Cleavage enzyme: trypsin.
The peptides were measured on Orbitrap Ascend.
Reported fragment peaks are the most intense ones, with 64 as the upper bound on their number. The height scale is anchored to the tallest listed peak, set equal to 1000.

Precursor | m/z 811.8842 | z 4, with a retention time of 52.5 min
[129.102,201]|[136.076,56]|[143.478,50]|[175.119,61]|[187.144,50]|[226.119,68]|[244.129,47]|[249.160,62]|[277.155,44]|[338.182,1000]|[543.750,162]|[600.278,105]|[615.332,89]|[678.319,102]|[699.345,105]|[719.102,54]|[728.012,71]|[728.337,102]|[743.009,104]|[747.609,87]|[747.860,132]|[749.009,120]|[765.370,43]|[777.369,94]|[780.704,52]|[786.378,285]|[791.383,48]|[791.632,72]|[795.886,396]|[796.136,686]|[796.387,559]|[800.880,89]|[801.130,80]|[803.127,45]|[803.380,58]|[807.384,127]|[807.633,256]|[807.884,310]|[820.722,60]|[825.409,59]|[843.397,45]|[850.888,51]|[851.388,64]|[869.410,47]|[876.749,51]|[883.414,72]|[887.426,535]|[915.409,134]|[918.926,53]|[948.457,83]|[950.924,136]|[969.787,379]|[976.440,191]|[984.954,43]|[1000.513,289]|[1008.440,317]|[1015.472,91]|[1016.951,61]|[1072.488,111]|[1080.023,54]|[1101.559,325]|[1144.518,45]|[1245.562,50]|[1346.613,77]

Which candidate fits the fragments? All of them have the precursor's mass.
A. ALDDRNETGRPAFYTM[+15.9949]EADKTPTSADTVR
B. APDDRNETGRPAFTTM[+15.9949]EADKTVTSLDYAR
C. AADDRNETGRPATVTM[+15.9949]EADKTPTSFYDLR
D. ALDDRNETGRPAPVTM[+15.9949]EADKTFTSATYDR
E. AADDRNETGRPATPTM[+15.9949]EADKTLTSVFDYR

(E)
Ion matches (b and y): 3 for A, 3 for B, 5 for C, 3 for D and 21 for E.

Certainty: firm
Peak identities: 136.076 imm(Y) | 175.119 y1 | 244.129 int. DK | 338.182 y2 | 543.750 b10²⁺ | 600.278 y4 | 615.332 y10²⁺ | 678.319 b13²⁺ | 699.345 y5 | 747.609 y26⁴⁺ | 747.860 y26⁴⁺ M+1 | 749.009 b21³⁺ | 777.369 b15²⁺ | 786.378 y6 | 791.383 y21³⁺ | 795.886 precursor-CH4SO⁴⁺ | 796.136 precursor-CH4SO⁴⁺ M+1 | 796.387 precursor-CH4SO⁴⁺ M+2 | 807.384 precursor-H2O⁴⁺ | 807.633 precursor-NH3⁴⁺ | 807.884 precursor-NH3⁴⁺ M+1 | 850.888 b16²⁺ | 851.388 b16²⁺ M+1 | 869.410 y7-H2O | 887.426 y7 | 915.409 b17²⁺ | 950.924 b18²⁺ | 969.787 b27³⁺ | 1000.513 y8 | 1008.440 b19²⁺ | 1072.488 b20²⁺ | 1080.023 y19²⁺ | 1101.559 y9